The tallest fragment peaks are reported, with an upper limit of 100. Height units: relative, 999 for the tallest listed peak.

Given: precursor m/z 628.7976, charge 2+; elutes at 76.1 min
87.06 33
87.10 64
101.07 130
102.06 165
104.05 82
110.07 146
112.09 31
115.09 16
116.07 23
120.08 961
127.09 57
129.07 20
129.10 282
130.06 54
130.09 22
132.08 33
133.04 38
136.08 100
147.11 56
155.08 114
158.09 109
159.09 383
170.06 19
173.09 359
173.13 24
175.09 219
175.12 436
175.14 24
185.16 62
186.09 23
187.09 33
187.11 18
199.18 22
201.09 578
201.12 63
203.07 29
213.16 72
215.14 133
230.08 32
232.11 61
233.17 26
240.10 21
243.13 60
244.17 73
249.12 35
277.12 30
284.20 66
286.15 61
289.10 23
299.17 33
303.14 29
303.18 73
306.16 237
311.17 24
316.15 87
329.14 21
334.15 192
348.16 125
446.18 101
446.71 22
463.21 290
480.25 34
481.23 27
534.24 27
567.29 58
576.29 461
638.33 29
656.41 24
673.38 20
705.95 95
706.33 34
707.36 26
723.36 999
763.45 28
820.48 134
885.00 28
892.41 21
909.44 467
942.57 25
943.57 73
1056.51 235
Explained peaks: y1 +R at 175.12, y2 +Q at 303.18, y3 +C[Carbamidomethyl] at 463.21, y4 +I at 576.29, y5 +F at 723.36, y6 +W at 909.44, y7 +F at 1056.51, b2 +AE at 201.09, b3 +F at 348.16, b4 +W at 534.24, y1-NH3 at 158.09, y2-NH3 at 286.15, y3-NH3 at 446.18, y5-NH3 at 706.33, y6-NH3 at 892.41, y6-NH3^2 at 446.71, a2 at 173.09, internal-EF-CO at 249.12, internal-EF at 277.12, internal-C[Carbamidomethyl]Q at 289.10, internal-FW-CO at 306.16, internal-FW at 334.15, imm Q at 101.07, imm E at 102.06, imm R-NH3 at 112.09, imm F at 120.08, imm C(cam) at 133.04, imm W at 159.09
Matches: {"AEFWFIC[Carbamidomethyl]QR": 0.99}
Modifications: carbamidomethylation on C7
Monoisotopic mass: 1255.5808 Da
Explained intensity: 69%
Organism: Dreissena polymorpha
Precursor neutral mass: 1255.581 Da
Order not fixed by the main ion series: A1-E2

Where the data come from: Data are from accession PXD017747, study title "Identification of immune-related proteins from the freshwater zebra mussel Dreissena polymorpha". Source species: Dreissena polymorpha. Proteolytic enzyme: trypsin. Note that the instrument was Q Exactive HF.